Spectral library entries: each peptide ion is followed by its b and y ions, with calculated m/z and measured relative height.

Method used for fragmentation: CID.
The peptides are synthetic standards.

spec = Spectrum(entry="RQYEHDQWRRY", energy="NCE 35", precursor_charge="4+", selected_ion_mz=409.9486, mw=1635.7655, x=[143.0871, 182.0812, 224.6188, 227.4591, 270.1453, 277.1244, 285.1670, 289.1401, 308.4876, 319.8106, 338.1823, 340.6850, 354.1739, 357.6695, 397.1881, 404.7143, 415.1830, 433.8708, 448.2303, 462.2278, 479.2123, 485.9045, 494.2287, 494.2834, 530.7572, 572.2520, 577.2729, 595.2785, 650.3025, 676.8102, 680.3627, 714.3318, 740.8395, 808.4213, 829.3588, 923.4482, 957.4173], ab=[1, 3, 1, 1, 1, 1, 24, 1, 1, 1, 3, 4, 56, 27, 8, 40, 12, 3, 40, 52, 3, 11, 1, 1, 100, 1, 31, 10, 1, 5, 1, 1, 1, 1, 1, 1, 1], assignment=["b2 2+", "y1", "b3 2+", "y4 3+", "y5 3+", "b6 3+", "b2", "b4 2+", "y6 3+", "b7 3+", "y2", "y4 2+", "y7 3+", "b5 2+", "y8 3+", "y5 2+", "b6 2+", "b9 3+", "b3", "y6 2+", "b7 2+", "b10 3+", "y10 3+", "y3", "y7 2+", "b8 2+", "b4", "y8 2+", "b9 2+", "y9 2+", "y4", "b5", "y10 2+", "y5", "b6", "y6", "b7"])

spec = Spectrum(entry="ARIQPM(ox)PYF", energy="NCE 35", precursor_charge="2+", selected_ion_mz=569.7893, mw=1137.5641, x=[166.0863, 228.1455, 235.1477, 329.1496, 341.2296, 357.1918, 426.2024, 469.2881, 487.2498, 534.2708, 566.3409, 573.2377, 670.2905, 713.3763, 798.3491, 810.4291, 911.4332, 973.4924, 1067.5343], ab=[4, 4, 1, 3, 2, 2, 29, 52, 100, 7, 1, 1, 35, 42, 1, 3, 3, 13, 1], assignment=["y1", "b2", "b4 2+", "y2", "b3", "b6 2+", "y3", "b4", "b8 2+", "y8 2+", "b5", "y4", "y5", "b6", "y6", "b7", "y7", "b8", "y8"])

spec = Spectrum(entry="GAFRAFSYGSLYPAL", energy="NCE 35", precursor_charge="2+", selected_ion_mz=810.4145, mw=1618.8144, x=[300.1918, 369.1901, 432.2354, 463.2551, 479.2325, 503.2725, 522.7485, 576.3392, 579.2905, 650.3409, 660.8222, 663.3712, 709.3486, 720.3926, 737.3729, 744.8671, 746.3852, 781.9037, 883.4560, 900.4363, 957.4577, 970.4880, 1044.4897, 1117.5564, 1157.5739, 1188.5935, 1320.6372, 1344.6947, 1417.6899, 1488.7271, 1491.7631], ab=[39, 1, 1, 24, 1, 1, 1, 1, 2, 8, 10, 3, 9, 6, 6, 24, 2, 1, 5, 12, 3, 5, 4, 1, 40, 1, 100, 1, 1, 1, 1], assignment=["y3", "b7 2+", "b4", "y4", "b9 2+", "b5", "b10 2+", "y5", "b11 2+", "b6", "b12 2+", "y6", "b13 2+", "y7", "b7", "b14 2+", "y13 2+", "y14 2+", "y8", "b8", "b9", "y9", "b10", "y10", "b11", "y11", "b12", "y12", "b13", "b14", "y13"])

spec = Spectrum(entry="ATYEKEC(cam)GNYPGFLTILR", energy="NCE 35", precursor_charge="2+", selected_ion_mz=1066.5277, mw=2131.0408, x=[336.1554, 401.2871, 465.1980, 502.3347, 527.2189, 540.3160, 593.2930, 597.3375, 608.7506, 615.4188, 657.2770, 722.3356, 759.3219, 762.4872, 770.3848, 815.8640, 819.5087, 834.4323, 866.3878, 882.3662, 898.9536, 916.5615, 939.3876, 979.4719, 980.4853, 1031.0092, 1053.4305, 1079.6248, 1193.6677, 1216.4939, 1250.6892, 1313.5466, 1370.5681, 1410.7198, 1517.6366, 1539.7625, 1630.7206, 1667.8574, 1731.7683, 1796.9000, 1844.8524, 1957.9364, 1959.9633], ab=[1, 2, 4, 8, 1, 1, 2, 1, 1, 8, 1, 11, 1, 3, 1, 1, 6, 22, 1, 6, 6, 100, 2, 1, 15, 2, 4, 26, 9, 24, 25, 1, 1, 37, 3, 30, 5, 4, 3, 1, 2, 4, 1], assignment=["b3", "y3", "b4", "y4", "b9 2+", "y9 2+", "b5", "y10 2+", "b10 2+", "y5", "b11 2+", "b6", "b13 2+", "y6", "y13 2+", "b14 2+", "y7", "y14 2+", "b15 2+", "b7", "y15 2+", "y8", "b8", "b17 2+", "y16 2+", "y17 2+", "b9", "y9", "y10", "b10", "y11", "b11", "b12", "y12", "b13", "y13", "b14", "y14", "b15", "y15", "b16", "b17", "y16"])

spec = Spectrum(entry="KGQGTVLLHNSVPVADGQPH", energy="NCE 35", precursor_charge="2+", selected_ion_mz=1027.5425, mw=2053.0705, x=[314.1823, 371.2037, 381.1881, 438.2096, 472.2514, 524.7985, 553.2365, 568.3146, 571.3198, 617.8488, 624.2736, 629.3022, 666.3751, 684.4039, 685.8442, 715.9094, 723.3420, 742.3862, 751.4279, 791.9205, 797.4880, 808.9414, 820.3948, 837.4521, 842.4443, 870.9550, 901.4814, 919.4632, 934.5469, 950.0078, 963.4951, 1006.4952, 1048.5898, 1120.5382, 1135.6218, 1234.6902, 1257.5970, 1331.7430, 1370.6812, 1430.8114, 1483.7653, 1501.8485, 1582.8336, 1616.8755, 1673.8970, 1683.8813, 1740.9027, 1801.9556, 1899.0083], ab=[1, 1, 1, 19, 1, 1, 8, 15, 4, 1, 13, 1, 4, 7, 1, 1, 1, 1, 2, 1, 16, 3, 100, 2, 1, 2, 33, 9, 25, 12, 32, 13, 9, 20, 6, 94, 30, 2, 16, 16, 12, 9, 2, 41, 6, 1, 1, 40, 1], assignment=["b3", "b4", "y3", "y4", "b5", "b10 2+", "y5", "b11 2+", "b6", "b12 2+", "y6", "y12 2+", "b13 2+", "b7", "y13 2+", "b14 2+", "y7", "y14 2+", "b15 2+", "y15 2+", "b8", "b16 2+", "y8", "b17 2+", "y16 2+", "y17 2+", "b18 2+", "y9", "b9", "b19 2+", "y19 2+", "y10", "b10", "y11", "b11", "b12", "y12", "b13", "y13", "b14", "y14", "b15", "y15", "b16", "b17", "y16", "y17", "b18", "b19"])

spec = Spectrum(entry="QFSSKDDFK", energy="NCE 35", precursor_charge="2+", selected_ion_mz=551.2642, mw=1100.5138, x=[276.1343, 294.1812, 326.6687, 347.1638, 363.1663, 404.6772, 409.2082, 413.7007, 450.1983, 478.2114, 487.2349, 524.2351, 578.2933, 652.3301, 693.3203, 739.3621, 808.3472, 826.3941, 955.4156, 973.4625], ab=[11, 100, 1, 1, 1, 1, 11, 2, 2, 4, 5, 8, 1, 1, 4, 4, 67, 19, 5, 2], assignment=["b2", "y2", "y5 2+", "b6 2+", "b3", "b7 2+", "y3", "y7 2+", "b4", "b8 2+", "y8 2+", "y4", "b5", "y5", "b6", "y6", "b7", "y7", "b8", "y8"])

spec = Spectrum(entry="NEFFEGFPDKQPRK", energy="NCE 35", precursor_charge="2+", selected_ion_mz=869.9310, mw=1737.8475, x=[244.0928, 303.2139, 391.1612, 400.2667, 434.7536, 508.2878, 528.3253, 536.7985, 538.2296, 601.3198, 606.2720, 656.4202, 667.2722, 670.3013, 674.8541, 718.8277, 724.2937, 748.3882, 771.4471, 796.8782, 812.9095, 871.3621, 968.4149, 1015.5684, 1072.5898, 1083.4418, 1201.6324, 1211.5367, 1339.5953, 1348.7008, 1436.6481, 1495.7692, 1592.7493], ab=[1, 1, 22, 15, 1, 1, 34, 5, 5, 4, 1, 100, 8, 1, 14, 1, 6, 46, 5, 26, 9, 2, 1, 14, 59, 9, 22, 3, 13, 14, 1, 4, 1], assignment=["b2", "y2", "b3", "y3", "y7 2+", "y8 2+", "y4", "y9 2+", "b4", "y10 2+", "b10 2+", "y5", "b5", "b11 2+", "y11 2+", "b12 2+", "b6", "y12 2+", "y6", "b13 2+", "y13 2+", "b7", "b8", "y8", "y9", "b9", "y10", "b10", "b11", "y11", "b12", "y12", "b13"])